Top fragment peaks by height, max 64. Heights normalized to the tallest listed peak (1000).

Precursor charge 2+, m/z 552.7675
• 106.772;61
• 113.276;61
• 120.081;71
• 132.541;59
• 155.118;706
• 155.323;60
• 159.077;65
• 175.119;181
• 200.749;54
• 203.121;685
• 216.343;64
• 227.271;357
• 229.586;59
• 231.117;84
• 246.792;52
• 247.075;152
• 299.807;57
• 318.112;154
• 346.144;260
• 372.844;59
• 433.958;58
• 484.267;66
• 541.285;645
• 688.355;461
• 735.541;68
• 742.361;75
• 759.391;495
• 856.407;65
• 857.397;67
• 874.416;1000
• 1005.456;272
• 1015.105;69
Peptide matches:
1) VMDAFGTAHR, probability 99%
Modifications: none | Chemical formula: C47H73N15O14S | Calculated monoisotopic mass: 1103.5182 Da | Precursor mass error: +2.0 ppm | Intensity explained: 72% | Bond coverage: 7 of 9 | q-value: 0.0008 | Termini: one end was not made by the enzyme | Stretches of unproven order: T7-H9
Fragment assignments: immonium F at 120.081, internal GT at 159.077, y(1)+ at 175.119, a(2)+ at 203.121, b(2)+ at 231.117, internal MD at 247.075, internal MDA at 318.112, b(3)+ at 346.144, y(4)+ at 484.267, y(5)+ at 541.285, y(6)+ at 688.355, y(7)-NH3+ at 742.361, y(7)+ at 759.391, y(8)-H2O+ at 856.407, y(8)-NH3+ at 857.397, y(8)+ at 874.416, y(9)+ at 1005.456

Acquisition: Protein cleavage by trypsin. MS/MS fragmentation: HCD.